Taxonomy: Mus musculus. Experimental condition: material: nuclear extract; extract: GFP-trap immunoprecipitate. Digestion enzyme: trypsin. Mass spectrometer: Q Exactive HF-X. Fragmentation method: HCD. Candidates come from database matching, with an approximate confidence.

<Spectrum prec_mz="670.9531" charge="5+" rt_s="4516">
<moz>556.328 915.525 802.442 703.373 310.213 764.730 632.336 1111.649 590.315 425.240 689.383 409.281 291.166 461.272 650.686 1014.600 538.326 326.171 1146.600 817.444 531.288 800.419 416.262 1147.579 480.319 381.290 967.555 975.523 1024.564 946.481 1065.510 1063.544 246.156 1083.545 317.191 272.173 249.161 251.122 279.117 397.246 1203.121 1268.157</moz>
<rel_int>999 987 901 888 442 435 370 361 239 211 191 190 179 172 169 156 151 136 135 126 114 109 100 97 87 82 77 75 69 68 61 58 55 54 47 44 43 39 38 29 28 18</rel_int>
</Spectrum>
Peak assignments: y3 291.17 | y5 461.27 | y6 590.32 | y7 689.38 | y8 817.44 | y9 946.48 | b18++ 1024.56 | b20++ 1146.60 | b20+++ 764.73 | y8-NH3 800.42
Best match: KAQLIVGWRELHGPFSEVEDLEQVEGISGK - 90%
Precursor mass error: -0.5 ppm
Protein's organism: Mus musculus
Measured neutral mass: 3349.729 Da
Probably co-isolated: DIPVLVATDVAAR (2+, m/z 670.38): y2 246.16 | y3 317.19 | b3 326.17 | y4 416.26 | b4 425.24 | y5 531.29 | b5 538.33 | y6 632.34 | y7 703.37 | y8 802.44 | y9 915.53 | y10 1014.60 | y11 1111.65